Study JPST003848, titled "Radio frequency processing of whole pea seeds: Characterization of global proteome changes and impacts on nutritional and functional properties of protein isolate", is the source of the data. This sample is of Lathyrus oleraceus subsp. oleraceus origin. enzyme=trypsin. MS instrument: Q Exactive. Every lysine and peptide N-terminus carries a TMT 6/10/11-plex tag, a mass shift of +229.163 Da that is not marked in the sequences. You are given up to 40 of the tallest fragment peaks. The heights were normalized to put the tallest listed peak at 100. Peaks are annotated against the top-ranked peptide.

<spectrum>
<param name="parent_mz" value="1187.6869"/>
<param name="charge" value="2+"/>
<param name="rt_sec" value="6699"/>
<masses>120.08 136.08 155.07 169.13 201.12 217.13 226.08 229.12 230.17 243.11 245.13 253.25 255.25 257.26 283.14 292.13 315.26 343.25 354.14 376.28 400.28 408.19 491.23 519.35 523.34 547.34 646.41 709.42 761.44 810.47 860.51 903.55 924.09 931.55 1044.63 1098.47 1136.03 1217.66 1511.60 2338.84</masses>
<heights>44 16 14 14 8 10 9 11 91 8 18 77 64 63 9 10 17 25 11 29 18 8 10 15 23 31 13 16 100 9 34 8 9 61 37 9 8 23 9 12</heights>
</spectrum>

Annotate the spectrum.
| m/z | ion |
|---|---|
| 376.28 | y(1) |
| 523.34 | y(2) |
| 709.42 | y(3) |
| 810.47 | y(4) |
| 1217.66 | y(7) |
| 343.25 | b(1) |
| 400.28 | b(2) |
| 547.34 | b(3) |
| 646.41 | b(4) |
| 761.44 | b(5) |
| 860.51 | b(6) |
| 931.55 | b(7) |
| 1044.63 | b(8) |
| 315.26 | a(1) |
| 519.35 | a(3) |
| 903.55 | a(7) |
| 217.13 | int PF-CO |
| 245.13 | int PF |
| 408.19 | int PFY |
| 120.08 | Imm-F |
| 136.08 | Imm-Y |
| 230.17 | intact tag |

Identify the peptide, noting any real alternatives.
LGFVDVALIPFYTWFK
Posterior probability: 99%

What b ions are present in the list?
b1, b2, b3, b4, b5, b6, b7 and b8.

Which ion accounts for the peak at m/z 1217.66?
What appears at m/z 1217.66 is y(7), namely the last 7 residues (PFYTWFK), charge 1+.

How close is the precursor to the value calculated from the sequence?
The calculated m/z comes out at 1187.6844, for an error of +2.1 ppm.

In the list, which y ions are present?
y1, y2, y3, y4 and y7.